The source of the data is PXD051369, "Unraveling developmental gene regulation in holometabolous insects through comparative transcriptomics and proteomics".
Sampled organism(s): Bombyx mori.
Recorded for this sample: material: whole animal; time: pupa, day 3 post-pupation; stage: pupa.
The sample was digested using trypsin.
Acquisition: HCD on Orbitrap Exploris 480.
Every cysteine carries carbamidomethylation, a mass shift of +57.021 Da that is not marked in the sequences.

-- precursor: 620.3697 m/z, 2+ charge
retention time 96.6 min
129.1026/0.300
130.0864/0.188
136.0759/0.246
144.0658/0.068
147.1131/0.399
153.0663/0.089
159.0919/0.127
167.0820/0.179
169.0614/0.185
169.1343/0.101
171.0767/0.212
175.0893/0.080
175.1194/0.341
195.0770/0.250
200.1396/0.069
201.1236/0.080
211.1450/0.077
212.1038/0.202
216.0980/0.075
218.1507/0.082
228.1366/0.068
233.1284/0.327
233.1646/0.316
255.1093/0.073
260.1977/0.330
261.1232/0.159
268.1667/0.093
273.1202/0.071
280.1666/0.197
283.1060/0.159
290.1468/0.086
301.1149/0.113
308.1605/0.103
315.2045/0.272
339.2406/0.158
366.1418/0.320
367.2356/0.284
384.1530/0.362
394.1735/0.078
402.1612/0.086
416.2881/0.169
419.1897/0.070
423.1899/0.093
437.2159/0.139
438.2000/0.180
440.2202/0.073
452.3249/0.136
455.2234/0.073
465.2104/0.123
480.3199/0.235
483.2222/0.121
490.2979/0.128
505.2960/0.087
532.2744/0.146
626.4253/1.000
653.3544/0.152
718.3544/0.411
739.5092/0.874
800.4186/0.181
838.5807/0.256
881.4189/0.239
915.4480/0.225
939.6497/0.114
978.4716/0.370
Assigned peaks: y1+ (147.1131) | y2+ (260.1977) | y4+ (416.2881) | y6+ (626.4253) | y7+ (739.5092) | y8+ (838.5807) | b3+ (301.1149) | b4+ (402.1612) | y1-H2O+ (129.1026) | y1-NH3+ (130.0864) | b2-H2O+ (169.0614) | b3-H2O+ (283.1060) | b4-H2O+ (384.1530) | b5-H2O+ (483.2222) | a3+ (273.1202) | internal-PLG (268.1667) | internal-PLGV (367.2356) | internal-PLGVL (480.3199)
Proposed peptide: EGNTVLPLGVLK
Assignment confidence: 99%
Lower-ranked matches: n/a
Theoretical neutral mass: 1238.7234 Da | Bonds covered: 7 of 11 | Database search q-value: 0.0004 | Source protein: Nodal modulator 1 (A0A8R2LWA9) | Position in protein: 194-205 | Taxon: Bombyx mori | Neutral mass: 1238.725 Da | Order not shown by the fragments: E1-N3, P7-L8, G9-V10